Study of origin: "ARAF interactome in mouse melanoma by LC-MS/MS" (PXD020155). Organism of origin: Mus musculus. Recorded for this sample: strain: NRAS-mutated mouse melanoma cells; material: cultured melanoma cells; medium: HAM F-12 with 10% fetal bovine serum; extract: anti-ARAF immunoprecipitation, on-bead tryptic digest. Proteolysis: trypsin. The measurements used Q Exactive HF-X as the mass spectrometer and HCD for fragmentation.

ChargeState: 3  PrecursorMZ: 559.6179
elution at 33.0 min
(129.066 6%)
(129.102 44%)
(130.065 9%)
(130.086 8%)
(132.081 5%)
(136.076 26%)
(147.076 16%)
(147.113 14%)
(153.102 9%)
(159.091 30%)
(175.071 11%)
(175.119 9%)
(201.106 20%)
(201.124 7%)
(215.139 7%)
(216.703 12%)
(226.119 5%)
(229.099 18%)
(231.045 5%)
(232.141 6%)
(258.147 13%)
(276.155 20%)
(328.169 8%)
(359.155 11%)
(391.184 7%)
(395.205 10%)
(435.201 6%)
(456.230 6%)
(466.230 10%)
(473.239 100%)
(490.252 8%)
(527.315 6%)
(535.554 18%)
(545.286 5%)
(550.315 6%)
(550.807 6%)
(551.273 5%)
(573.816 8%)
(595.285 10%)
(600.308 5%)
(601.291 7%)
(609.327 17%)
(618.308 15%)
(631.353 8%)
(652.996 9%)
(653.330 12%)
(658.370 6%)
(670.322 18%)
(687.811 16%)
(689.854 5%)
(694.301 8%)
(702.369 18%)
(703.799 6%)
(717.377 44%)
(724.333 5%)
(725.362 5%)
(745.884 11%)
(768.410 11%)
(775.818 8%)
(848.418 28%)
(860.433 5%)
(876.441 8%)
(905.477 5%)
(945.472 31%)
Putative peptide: WSWAGALHHSSPGRK - very high, 99%
Mods: none; Molecular formula: C76H109N25O19; Precursor error: -0.8 ppm; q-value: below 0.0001; Protein match: MAP7 domain-containing protein 1 (Map7d1, A2AJI0); Protein positions: 233-247; Organism: Mus musculus; Observed mass: 1675.832 Da
Ions assigned:
(129.066 6%) "unassigned"
(129.102 44%) "y1-H2O"
(130.065 9%) "unassigned"
(130.086 8%) "y1-NH3"
(132.081 5%) "unassigned"
(136.076 26%) "unassigned"
(147.076 16%) "unassigned"
(147.113 14%) "y1"
(153.102 9%) "unassigned"
(159.091 30%) "immonium W"
(175.071 11%) "unassigned"
(175.119 9%) "unassigned"
(201.106 20%) "unassigned"
(201.124 7%) "unassigned"
(215.139 7%) "unassigned"
(216.703 12%) "unassigned"
(226.119 5%) "unassigned"
(229.099 18%) "unassigned"
(231.045 5%) "unassigned"
(232.141 6%) "unassigned"
(258.147 13%) "unassigned"
(276.155 20%) "unassigned"
(328.169 8%) "unassigned"
(359.155 11%) "unassigned"
(391.184 7%) "unassigned"
(395.205 10%) "unassigned"
(435.201 6%) "unassigned"
(456.230 6%) "unassigned"
(466.230 10%) "unassigned"
(473.239 100%) "unassigned"
(490.252 8%) "unassigned"
(527.315 6%) "unassigned"
(535.554 18%) "unassigned"
(545.286 5%) "unassigned"
(550.315 6%) "unassigned"
(550.807 6%) "unassigned"
(551.273 5%) "unassigned"
(573.816 8%) "y11++"
(595.285 10%) "unassigned"
(600.308 5%) "unassigned"
(601.291 7%) "unassigned"
(609.327 17%) "y12++"
(618.308 15%) "unassigned"
(631.353 8%) "y6"
(652.996 9%) "unassigned"
(653.330 12%) "unassigned"
(658.370 6%) "unassigned"
(670.322 18%) "unassigned"
(687.811 16%) "unassigned"
(689.854 5%) "unassigned"
(694.301 8%) "unassigned"
(702.369 18%) "y13++"
(703.799 6%) "unassigned"
(717.377 44%) "unassigned"
(724.333 5%) "unassigned"
(725.362 5%) "unassigned"
(745.884 11%) "y14++"
(768.410 11%) "y7"
(775.818 8%) "unassigned"
(848.418 28%) "unassigned"
(860.433 5%) "unassigned"
(876.441 8%) "unassigned"
(905.477 5%) "y8"
(945.472 31%) "unassigned"
Probable second peptide in the scan: SSPMVQVDEK, 2+, precursor 560.27. Ions: b2 175.071, y2 276.155, y3 391.184, y4 490.252, y5 618.308, y6 717.377, y7 848.418, y8 945.472